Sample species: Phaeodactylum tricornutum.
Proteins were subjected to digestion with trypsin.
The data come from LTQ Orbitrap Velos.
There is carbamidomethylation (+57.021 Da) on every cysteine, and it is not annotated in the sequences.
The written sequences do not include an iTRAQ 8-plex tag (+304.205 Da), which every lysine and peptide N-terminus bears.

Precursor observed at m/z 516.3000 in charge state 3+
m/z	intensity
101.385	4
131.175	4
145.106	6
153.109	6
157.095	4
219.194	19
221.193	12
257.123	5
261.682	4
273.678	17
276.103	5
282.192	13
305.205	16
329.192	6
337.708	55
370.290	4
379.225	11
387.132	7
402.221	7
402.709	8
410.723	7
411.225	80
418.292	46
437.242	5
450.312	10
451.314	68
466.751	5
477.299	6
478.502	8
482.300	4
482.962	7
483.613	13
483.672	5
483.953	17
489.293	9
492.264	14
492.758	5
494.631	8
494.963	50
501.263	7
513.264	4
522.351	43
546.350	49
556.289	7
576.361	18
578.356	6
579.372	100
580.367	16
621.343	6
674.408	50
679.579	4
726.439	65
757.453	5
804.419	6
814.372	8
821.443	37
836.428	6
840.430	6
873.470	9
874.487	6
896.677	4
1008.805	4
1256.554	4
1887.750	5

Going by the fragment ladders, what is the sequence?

Precursor (3+) at m/z 516.3000: neutral mass 1545.878 Da.

y series, C-terminal end first, starting from the mass of water plus a proton (19.018):
y1 451.314: +432.296 = K(+304.21)
y2 522.351: +71.037 = A
y3 579.372: +57.021 = G
y4 726.439: +147.067 = F
y5 873.470: +147.031 = M(+15.99)
Mass difference, last y ion to MH+: 673.42 = a gap of unknown composition

b series, read from the N-terminus, starting from a proton (1.007):
b1 418.292: +417.285 = L/I with the terminal +304.21
b2 546.350: +128.058 = Q
b3 674.408: +128.058 = Q
b4 821.443: +147.035 = M(+15.99)

With a calculated mass of 1545.880 Da, LQQM[+15.9949]FGAK is the matched peptide. The ladders do not distinguish L from I.

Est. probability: 99%
Peak identities: {"451.314": "y1", "522.351": "y2", "261.682": "y2++", "579.372": "y3", "726.439": "y4", "873.470": "y5", "437.242": "y5++", "418.292": "b1", "546.350": "b2", "674.408": "b3", "821.443": "b4", "492.758": "y6-NH3++", "804.419": "b4-NH3", "494.963": "p-CH4SO+++", "257.123": "internal QQ"}